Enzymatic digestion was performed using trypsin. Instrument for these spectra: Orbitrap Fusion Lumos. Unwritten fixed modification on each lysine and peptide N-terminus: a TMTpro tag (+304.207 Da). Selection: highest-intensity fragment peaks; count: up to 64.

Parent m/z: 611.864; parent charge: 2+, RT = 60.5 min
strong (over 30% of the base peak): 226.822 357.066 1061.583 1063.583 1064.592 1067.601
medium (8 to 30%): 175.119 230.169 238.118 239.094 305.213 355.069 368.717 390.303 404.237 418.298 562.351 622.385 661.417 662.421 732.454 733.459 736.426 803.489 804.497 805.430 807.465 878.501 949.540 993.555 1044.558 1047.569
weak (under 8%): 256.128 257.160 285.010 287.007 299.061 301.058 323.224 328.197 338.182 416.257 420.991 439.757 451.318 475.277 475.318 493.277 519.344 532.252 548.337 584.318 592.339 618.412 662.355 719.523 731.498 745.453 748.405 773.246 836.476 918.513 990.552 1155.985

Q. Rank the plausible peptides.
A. IGFNAAAVR
ID confidence: 0.99

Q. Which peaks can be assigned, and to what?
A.
175.119  y1
257.160  y2-NH3
305.213  whole tag
328.197  y3-NH3
390.303  a1
416.257  y4
418.298  b1
475.318  b2
584.318  y6-NH3
622.385  b3
736.426  b4
748.405  y7
805.430  y8
807.465  b5
878.501  b6
949.540  b7

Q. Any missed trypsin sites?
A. The peptide contains none.

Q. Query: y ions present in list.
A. y1, y4, y7 and y8.